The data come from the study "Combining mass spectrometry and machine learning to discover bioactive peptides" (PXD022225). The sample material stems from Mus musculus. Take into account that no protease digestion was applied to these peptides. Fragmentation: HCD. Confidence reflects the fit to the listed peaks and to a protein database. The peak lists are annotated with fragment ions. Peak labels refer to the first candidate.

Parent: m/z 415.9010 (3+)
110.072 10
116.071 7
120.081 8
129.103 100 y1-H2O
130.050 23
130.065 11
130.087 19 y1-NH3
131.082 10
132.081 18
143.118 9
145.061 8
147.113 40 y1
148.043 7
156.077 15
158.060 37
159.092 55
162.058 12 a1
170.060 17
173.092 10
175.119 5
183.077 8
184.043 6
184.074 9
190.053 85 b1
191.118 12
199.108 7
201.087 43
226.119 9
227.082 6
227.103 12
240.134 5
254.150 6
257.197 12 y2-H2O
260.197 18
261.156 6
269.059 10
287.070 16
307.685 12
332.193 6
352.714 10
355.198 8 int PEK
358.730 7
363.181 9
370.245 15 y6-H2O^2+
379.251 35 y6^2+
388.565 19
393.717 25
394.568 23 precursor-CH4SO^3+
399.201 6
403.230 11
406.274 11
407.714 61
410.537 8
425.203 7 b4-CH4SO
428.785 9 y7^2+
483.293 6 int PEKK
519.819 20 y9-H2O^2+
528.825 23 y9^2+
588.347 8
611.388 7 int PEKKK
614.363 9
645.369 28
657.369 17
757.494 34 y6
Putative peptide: (+42.01)-M(+15.99)EAVPEKKKK - good
Molecular formula: C54H96N14O17S; Calculated mass: 1244.6799 Da; Error: +1.1 ppm; Bond coverage: 4 of 9; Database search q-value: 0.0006; Observed mass: 1244.681 Da; Residues whose order the peaks leave open: E2-A3, P5-K9